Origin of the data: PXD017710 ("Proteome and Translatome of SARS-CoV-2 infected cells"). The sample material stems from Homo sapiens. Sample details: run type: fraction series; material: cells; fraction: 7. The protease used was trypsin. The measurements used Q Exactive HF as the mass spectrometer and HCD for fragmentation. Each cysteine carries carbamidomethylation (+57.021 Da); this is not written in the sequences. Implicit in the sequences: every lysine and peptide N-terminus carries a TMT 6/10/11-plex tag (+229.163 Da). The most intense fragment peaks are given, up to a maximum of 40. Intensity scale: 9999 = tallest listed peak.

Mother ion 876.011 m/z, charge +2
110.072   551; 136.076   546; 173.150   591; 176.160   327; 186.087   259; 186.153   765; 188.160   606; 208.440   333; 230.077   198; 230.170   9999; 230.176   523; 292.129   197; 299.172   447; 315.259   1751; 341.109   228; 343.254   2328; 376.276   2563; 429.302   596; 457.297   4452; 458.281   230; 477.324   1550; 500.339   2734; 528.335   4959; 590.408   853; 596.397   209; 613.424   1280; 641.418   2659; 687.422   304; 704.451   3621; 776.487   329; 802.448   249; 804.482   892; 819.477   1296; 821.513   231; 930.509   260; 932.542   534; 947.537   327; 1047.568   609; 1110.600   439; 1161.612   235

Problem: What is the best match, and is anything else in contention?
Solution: LNAIYQN[Deamidated]NLTK
Certainty: 99%

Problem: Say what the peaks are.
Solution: 230.17: cleaved tag | 528.34: b3 | 457.30: b2 | 704.45: y4 | 500.34: a3 | 641.42: b4 | 376.28: y1 | 343.25: b1 | 315.26: a1 | 477.32: y2 | 819.48: y5 | 613.42: a4 | 804.48: b5 | 590.41: y3 | 1047.57: b7 | 429.30: a2 | 136.08: imm(Y) | 932.54: b6 | 299.17: internal NAI | 1110.60: y7 | 776.49: a5 | 947.54: y6 | 687.42: y4-NH3 | 930.51: y6-NH3 | 186.09: internal NA | 802.45: y5-NH3 | 1161.61: b8 | 230.08: internal N[Deamidated]N | 292.13: internal YQ

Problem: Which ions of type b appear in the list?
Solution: b1, b2, b3, b4, b5, b6, b7 and b8.